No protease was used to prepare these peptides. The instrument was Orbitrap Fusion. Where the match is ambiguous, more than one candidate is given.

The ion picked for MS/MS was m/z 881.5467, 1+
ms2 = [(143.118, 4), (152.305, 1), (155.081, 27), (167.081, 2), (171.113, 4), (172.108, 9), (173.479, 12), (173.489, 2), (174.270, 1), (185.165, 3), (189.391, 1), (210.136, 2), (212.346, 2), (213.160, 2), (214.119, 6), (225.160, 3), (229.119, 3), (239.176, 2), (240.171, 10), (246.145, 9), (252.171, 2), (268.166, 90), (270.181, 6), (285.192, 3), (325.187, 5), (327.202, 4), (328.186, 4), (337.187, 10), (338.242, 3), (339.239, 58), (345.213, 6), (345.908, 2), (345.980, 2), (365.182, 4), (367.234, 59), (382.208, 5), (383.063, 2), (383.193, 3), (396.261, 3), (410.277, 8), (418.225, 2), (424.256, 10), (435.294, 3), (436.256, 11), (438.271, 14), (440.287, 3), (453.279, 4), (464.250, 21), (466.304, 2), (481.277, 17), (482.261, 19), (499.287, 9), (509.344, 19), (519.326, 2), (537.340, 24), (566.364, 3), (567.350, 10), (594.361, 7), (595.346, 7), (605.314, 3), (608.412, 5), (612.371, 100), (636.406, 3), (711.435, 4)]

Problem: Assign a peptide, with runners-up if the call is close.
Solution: GLVPGLVNL
How sure: 99%

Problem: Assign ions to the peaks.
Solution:
y2 246.145
y3 345.213
y6 612.371
y7 711.435
b2 171.113
b3 270.181
b4 367.234
b5 424.256
b6 537.340
b7 636.406
y3-H2O 327.202
y4-H2O 440.287
y6-NH3 595.346
b6-H2O 519.326
a2 143.118
a4 339.239
a5 396.261
a6 509.344
a7 608.412
PGL internal 268.166
PGLVN internal 481.277

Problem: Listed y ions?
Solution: y2, y3, y6 and y7.

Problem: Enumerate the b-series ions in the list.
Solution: b2, b3, b4, b5, b6 and b7.